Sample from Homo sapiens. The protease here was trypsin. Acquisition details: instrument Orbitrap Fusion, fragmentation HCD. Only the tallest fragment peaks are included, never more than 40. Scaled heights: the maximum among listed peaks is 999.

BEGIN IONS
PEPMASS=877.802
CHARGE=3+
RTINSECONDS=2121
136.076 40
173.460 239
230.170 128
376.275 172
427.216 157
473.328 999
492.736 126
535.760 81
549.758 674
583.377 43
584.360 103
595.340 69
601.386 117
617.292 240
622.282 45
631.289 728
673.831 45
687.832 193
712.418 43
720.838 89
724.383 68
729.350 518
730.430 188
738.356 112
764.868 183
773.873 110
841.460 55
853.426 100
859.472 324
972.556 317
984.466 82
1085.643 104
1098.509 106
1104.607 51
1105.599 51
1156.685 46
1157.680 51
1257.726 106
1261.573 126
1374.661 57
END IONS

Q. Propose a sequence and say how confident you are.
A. (tmt)-DLHEEMNYITAIIEEQPK(tmt) (prob. 99%)

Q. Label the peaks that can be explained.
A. 136.08 = imm. Y, 230.17 = intact tag, 376.28 = y1, 427.22 = b5++, 473.33 = y2, 492.74 = b6++, 549.76 = b7++, 583.38 = y3-H2O, 584.36 = y3-NH3, 595.34 = b3, 601.39 = y3, 622.28 = b8-H2O++, 631.29 = b8++, 687.83 = b9++, 712.42 = y4-H2O, 724.38 = b4, 729.35 = b10-H2O++, 730.43 = y4, 738.36 = b10++, 764.87 = b11-H2O++, 773.87 = b11++, 841.46 = y5-H2O, 853.43 = b5, 859.47 = y5, 972.56 = y6, 984.47 = b6, 1085.64 = y7, 1098.51 = b7, 1156.69 = y8, 1157.68 = y8 iso1, 1257.73 = y9, 1261.57 = b8, 1374.66 = b9